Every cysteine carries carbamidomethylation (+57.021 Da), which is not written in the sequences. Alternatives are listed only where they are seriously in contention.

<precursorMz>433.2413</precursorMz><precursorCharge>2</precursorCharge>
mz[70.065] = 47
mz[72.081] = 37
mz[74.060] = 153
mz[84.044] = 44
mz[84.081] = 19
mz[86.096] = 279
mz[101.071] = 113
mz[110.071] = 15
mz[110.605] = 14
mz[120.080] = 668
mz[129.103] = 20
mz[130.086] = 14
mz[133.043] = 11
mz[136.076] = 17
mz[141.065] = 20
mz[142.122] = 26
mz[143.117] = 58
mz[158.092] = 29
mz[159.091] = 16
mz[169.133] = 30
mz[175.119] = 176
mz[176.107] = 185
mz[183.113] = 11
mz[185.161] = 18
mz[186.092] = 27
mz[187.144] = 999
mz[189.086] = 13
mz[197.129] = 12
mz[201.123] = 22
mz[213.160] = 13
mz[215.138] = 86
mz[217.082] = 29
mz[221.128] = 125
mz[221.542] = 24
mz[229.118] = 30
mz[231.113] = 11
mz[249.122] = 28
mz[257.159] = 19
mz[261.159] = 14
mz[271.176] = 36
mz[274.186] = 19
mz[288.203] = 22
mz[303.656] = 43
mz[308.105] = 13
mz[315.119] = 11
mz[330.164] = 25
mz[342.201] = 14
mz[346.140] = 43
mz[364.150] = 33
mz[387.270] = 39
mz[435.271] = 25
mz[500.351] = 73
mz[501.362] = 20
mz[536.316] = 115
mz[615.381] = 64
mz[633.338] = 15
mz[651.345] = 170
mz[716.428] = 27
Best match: TLDTFLR (high)
Calculated mass: 864.4705 Da; Mass error: -2.9 ppm; Order not shown by the fragments: T1-L2
Labelled peaks: [(74.060, "a1"), (86.096, "L/I immonium"), (120.080, "F immonium"), (158.092, "y1-17"), (175.119, "y1"), (187.144, "a2"), (189.086, "internal DT-28"), (197.129, "b2-18"), (201.123, "internal LD-28"), (215.138, "b2"), (217.082, "internal DT"), (229.118, "internal LD"), (261.159, "internal FL"), (271.176, "y2-17"), (288.203, "y2"), (330.164, "b3"), (435.271, "y3"), (536.316, "y4"), (633.338, "y5-18"), (651.345, "y5")]
Likely interfering peptide: FTDILVR [z=2] - b2 249.122, y2 274.186, b3 364.150, y3 387.270, y4 500.351, y5 615.381, y6 716.428

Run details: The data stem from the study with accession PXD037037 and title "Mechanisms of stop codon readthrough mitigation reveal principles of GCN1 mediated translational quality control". The study covers Caenorhabditis elegans and Homo sapiens. The protease used was trypsin. The fragmentation method was HCD, and the measurements were made on Q Exactive HF.